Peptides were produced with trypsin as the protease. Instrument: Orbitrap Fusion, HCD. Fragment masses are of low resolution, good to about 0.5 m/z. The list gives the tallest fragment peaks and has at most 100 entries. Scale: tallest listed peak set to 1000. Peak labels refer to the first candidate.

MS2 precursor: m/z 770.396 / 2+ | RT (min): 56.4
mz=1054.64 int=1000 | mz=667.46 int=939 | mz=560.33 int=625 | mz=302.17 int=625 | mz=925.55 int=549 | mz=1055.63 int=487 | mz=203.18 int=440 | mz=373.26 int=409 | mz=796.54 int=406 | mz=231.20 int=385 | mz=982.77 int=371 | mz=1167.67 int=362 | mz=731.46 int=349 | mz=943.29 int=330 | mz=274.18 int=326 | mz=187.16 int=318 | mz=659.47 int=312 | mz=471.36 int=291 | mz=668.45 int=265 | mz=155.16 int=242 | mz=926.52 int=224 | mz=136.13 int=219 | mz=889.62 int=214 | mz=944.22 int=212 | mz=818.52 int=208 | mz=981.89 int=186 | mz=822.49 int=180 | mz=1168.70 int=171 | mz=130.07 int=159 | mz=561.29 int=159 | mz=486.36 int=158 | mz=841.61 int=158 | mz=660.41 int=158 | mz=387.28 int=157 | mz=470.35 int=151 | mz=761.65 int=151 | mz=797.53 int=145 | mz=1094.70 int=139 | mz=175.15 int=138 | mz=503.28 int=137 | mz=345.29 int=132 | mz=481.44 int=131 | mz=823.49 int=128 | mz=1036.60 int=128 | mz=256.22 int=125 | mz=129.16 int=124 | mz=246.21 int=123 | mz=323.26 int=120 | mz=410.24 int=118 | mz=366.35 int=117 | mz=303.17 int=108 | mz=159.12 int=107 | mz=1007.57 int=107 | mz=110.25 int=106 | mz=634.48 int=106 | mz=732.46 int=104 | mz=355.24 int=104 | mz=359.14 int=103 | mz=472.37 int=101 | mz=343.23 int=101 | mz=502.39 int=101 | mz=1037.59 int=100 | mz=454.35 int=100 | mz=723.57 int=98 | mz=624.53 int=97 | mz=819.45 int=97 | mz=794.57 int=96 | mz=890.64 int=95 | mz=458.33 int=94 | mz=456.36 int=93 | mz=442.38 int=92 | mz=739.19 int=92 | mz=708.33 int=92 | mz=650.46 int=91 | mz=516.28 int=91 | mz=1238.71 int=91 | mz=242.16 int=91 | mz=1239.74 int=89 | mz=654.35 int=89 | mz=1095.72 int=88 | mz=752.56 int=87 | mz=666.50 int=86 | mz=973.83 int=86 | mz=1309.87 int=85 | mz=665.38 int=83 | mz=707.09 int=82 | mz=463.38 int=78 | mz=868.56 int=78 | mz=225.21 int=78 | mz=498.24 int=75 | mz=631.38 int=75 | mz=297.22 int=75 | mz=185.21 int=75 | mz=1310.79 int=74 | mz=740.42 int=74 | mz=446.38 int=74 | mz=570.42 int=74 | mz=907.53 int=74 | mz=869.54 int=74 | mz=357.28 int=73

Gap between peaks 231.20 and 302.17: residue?
With a residue mass of 71.04, alanine (A) matches the gap of 70.97.

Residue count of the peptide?
Peptide length = 14 residues.

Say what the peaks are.
187.16 = y2 | 471.36 = y4 | 570.42 = y5 | 667.46 = y6 | 796.54 = y7 | 925.55 = y8 | 463.38 = y8++ | 1054.64 = y9 | 1167.67 = y10 | 1238.71 = y11 | 1309.87 = y12 | 231.20 = b2 | 302.17 = b3 | 373.26 = b4 | 486.36 = b5 | 297.22 = y3-H2O | 650.46 = y6-NH3 | 907.53 = y8-H2O | 1036.60 = y9-H2O | 355.24 = b4-H2O | 203.18 = a2 | 274.18 = a3 | 345.29 = a4 | 458.33 = a5 | 454.35 = y4-NH3 or y8-H2O++ | 761.65 = precursor-H2O++ | 472.37 = y4 13C | 668.45 = y6 13C | 797.53 = y7 13C | 926.52 = y8 13C | 1055.63 = y9 13C | 1168.70 = y10 13C | 1239.74 = y11 13C | 1310.79 = y12 13C

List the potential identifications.
VMAAIEEEPVRQPA
Confidence: 99%